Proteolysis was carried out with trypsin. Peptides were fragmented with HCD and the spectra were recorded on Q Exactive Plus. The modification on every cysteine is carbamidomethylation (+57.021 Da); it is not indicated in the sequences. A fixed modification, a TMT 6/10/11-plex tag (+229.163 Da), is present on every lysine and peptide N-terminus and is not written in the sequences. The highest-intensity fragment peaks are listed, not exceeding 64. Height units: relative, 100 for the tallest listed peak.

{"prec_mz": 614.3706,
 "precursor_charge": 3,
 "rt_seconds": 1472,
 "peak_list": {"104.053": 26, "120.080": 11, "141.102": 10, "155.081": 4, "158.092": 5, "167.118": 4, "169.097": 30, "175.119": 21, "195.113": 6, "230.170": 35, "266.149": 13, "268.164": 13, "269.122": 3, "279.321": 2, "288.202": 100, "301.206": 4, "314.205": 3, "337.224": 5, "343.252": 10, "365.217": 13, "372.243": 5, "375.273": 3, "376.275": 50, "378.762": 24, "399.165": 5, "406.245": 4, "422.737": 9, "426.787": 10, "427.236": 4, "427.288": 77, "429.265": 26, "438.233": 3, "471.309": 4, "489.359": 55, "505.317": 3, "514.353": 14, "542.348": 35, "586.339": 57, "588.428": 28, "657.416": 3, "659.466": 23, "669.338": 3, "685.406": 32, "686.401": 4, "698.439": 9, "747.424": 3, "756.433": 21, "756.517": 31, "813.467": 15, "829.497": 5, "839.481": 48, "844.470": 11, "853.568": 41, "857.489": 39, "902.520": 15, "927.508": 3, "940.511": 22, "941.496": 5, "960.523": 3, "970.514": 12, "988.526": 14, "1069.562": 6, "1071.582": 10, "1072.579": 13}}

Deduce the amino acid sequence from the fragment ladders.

The 3+ precursor at m/z 614.3706 corresponds to a neutral mass of 1840.090 Da.

Start at 19.018 (water plus a proton) and follow the y series from the C-terminus:
y1 376.275: +357.257 = K(+229.16)
y2 489.359: +113.084 = L/I
y3 588.428: +99.069 = V
y4 659.466: +71.038 = A
y5 756.517: +97.051 = P
y6 853.568: +97.051 = P
Subtracting the last y ion from MH+: 987.53 = a gap of unknown composition

b ions: N-terminus first, starting mass one proton (1.007):
b1 343.252: +342.245 = L/I with the terminal +229.16
b 471.309: +128.057 = tentatively Q, or A + G, order unknown
b 586.339: +115.030 = D
b 685.406: +99.067 = V
b 857.489: +172.083 = tentatively A + T, order unknown
b 988.526: +131.037 = M

Partial sequence: L[128.057 Da]DV[172.083 Da]MPPAVLK. Any L could be I.

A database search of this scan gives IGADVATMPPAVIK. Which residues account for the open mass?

The gap of 128.057 is GA, calculated 128.059.
The gap of 172.083 is AT, calculated 172.085.
Total: 1840.090 Da calculated, 1840.090 Da from the precursor.

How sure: 0.99
Identified fragments: 104.053 = M immonium | 141.102 = internal PA-CO | 167.118 = internal PP-CO | 169.097 = internal PA | 195.113 = internal PP | 230.170 = whole tag | 266.149 = internal PPA | 268.164 = internal PAV | 343.252 = b1 | 365.217 = internal PPAV | 376.275 = y1 | 378.762 = y5²⁺ | 427.288 = y6²⁺ | 471.309 = b3 | 489.359 = y2 | 586.339 = b4 | 588.428 = y3 | 657.416 = a5 | 659.466 = y4 | 685.406 = b5 | 756.517 = y5 | 829.497 = a7 | 839.481 = b7-H2O | 853.568 = y6 | 857.489 = b7 | 970.514 = b8-H2O | 988.526 = b8
Further peaks fit a co-eluting peptide: AAGIPWDLR (2+, m/z 614.35): 175.119 = y1 | 288.202 = y2 | 372.243 = b2 | 429.265 = b3 | 542.348 = b4 | 927.508 = y8 | 940.511 = b7